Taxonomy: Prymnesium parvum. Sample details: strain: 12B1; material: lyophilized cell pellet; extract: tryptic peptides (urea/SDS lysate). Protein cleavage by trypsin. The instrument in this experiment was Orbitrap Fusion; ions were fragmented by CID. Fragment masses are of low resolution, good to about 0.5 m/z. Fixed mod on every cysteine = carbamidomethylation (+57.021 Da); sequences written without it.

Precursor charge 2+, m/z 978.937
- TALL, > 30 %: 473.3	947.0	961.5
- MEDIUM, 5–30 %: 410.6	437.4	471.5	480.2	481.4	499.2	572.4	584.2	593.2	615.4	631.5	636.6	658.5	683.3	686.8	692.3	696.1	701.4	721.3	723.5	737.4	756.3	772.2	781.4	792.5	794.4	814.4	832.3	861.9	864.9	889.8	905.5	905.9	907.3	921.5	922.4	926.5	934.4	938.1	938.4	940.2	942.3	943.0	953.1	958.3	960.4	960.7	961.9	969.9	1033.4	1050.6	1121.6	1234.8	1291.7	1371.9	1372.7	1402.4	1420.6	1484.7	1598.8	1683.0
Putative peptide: DKDM(+15.99)CGLAQQASYPTGAK
Confidence: very high
Elemental formula: C80H129N23O30S2
Explained intensity: 32%
Bonds covered: 10 of 17
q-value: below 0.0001
Order not shown by the fragments: K2-D3, M4-C5, S12-Y13, P14-K18
Peak identities:
  473.3 y5
  723.5 y7
  794.4 y8
  922.4 y9
  1050.6 y10
  1121.6 y11
  1234.8 y12
  1291.7 y13
  1598.8 y15
  921.5 y17++
  907.3 b8
  1484.7 b13
  905.5 y9-NH3
  969.9 parent-H2O++